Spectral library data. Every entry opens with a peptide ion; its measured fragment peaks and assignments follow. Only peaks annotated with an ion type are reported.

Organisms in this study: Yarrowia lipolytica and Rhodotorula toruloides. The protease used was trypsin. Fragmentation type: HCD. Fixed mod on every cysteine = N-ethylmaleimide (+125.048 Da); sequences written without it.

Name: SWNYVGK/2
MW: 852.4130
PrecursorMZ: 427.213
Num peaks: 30
129.102 10 y1-H2O+
130.086 4 y1-NH3+
136.075 3 Imm-Y
147.112 8 y1+
159.091 8 Imm-W
186.123 6 y2-H2O+
187.106 2 y2-NH3+
204.134 43 y2+
246.123 93 a2+
250.118 16 internal-NY-CO
256.107 2 b2-H2O+
274.118 40 b2+
278.113 23 internal-NY
301.129 3 internal-WN
303.202 29 y3+
375.184 13 y6-NH3++
377.181 17 internal-NYV
383.698 3 y6++
388.161 5 b3+
418.209 7 p-H2O++
418.702 1 p-NH3++
434.201 3 internal-NYVG
464.192 3 internal-WNY
466.265 20 y4+
523.228 1 a4+
551.225 3 b4+
563.281 14 y5-NH3+
580.307 100 y5+
749.357 2 y6-NH3+
766.385 11 y6+
Conf.: 99%

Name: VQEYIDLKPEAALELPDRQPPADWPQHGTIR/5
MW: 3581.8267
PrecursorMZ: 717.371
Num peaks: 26
159.091 23 Imm-W
211.107 23 b2-NH3+
228.134 55 b2+
357.177 18 b3+
392.182 9 internal-YID
404.725 46 y7++
446.273 12 y4+
497.765 85 y8++
521.226 11 internal-EYID
583.331 18 y5+
624.316 11 y16+++
662.011 22 y17+++
711.386 11 y6+
713.969 9 p-NH3^5
790.076 10 y21+++
808.443 41 y7+
865.444 100 y23+++
908.142 20 y24+++
935.971 32 y16++
984.179 13 y26+++
992.511 14 y17++
994.522 11 y8+
1057.034 14 y18++
1113.571 9 y19++
1149.096 9 y20++
1297.658 14 y23++
Conf.: 99%

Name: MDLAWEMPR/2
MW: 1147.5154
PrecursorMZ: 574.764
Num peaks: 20
157.132 3 internal-LA-CO
159.090 5 Imm-W
175.118 6 y1+
185.127 3 internal-LA
219.078 11 a2+
247.073 53 b2+
255.143 6 y2-NH3+
272.171 11 y2+
300.154 6 internal-DLA
359.669 4 y5++
360.158 38 b3+
403.209 24 y3+
431.194 10 b4+
532.254 44 y4+
589.277 3 a5+
617.277 3 b5+
718.333 100 y5+
789.370 72 y6+
902.453 36 y7+
1017.479 34 y8+
Conf.: 99%

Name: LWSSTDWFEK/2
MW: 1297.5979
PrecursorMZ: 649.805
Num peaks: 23
120.080 1 Imm-F
129.102 1 y1-H2O+
147.112 2 y1+
159.091 5 Imm-W
258.144 2 y2-H2O+
272.175 24 a2+
274.118 1 internal-WS
276.155 2 y2+
300.170 22 b2+
387.201 3 b3+
423.223 5 y3+
584.259 2 y9-H2O++
584.749 2 y9-NH3++
591.287 1 y4-H2O+
593.264 2 y9++
609.302 6 y4+
640.802 5 p-H2O++
825.376 5 y6+
912.406 14 y7+
981.428 5 y8-H2O+
999.439 100 y8+
1167.500 1 y9-H2O+
1185.516 10 y9+
Conf.: 99%

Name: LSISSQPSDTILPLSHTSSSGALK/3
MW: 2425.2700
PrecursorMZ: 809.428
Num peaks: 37
147.112 3 y1+
173.127 6 a2+
201.122 9 b2+
216.097 3 internal-SQ
288.156 2 internal-SIS
296.196 8 b3-H2O+
300.118 4 internal-PSD
383.225 3 b4-H2O+
401.169 3 internal-PSDT
401.237 5 b4+
487.749 2 y10++
514.247 7 internal-PSDTI
592.814 13 y12++
598.320 5 b6-H2O+
616.335 5 b6+
627.331 8 internal-PSDTIL
649.352 8 y7+
742.723 3 y22+++
750.394 4 y8+
756.420 6 y15++
803.430 8 p-H2O+++
887.462 4 y9+
896.974 9 y18-H2O++
905.979 100 y18++
961.004 6 y19-H2O++
961.498 8 y19-NH3++
970.000 5 y19++
974.490 4 y10+
1013.525 11 y20++
1048.533 3 b21++
1057.040 27 y21++
1113.577 3 y22++
1157.096 5 y23++
1166.598 3 y12-H2O+
1184.625 52 y12+
1297.705 15 y13+
1410.795 4 y14+
Conf.: 99%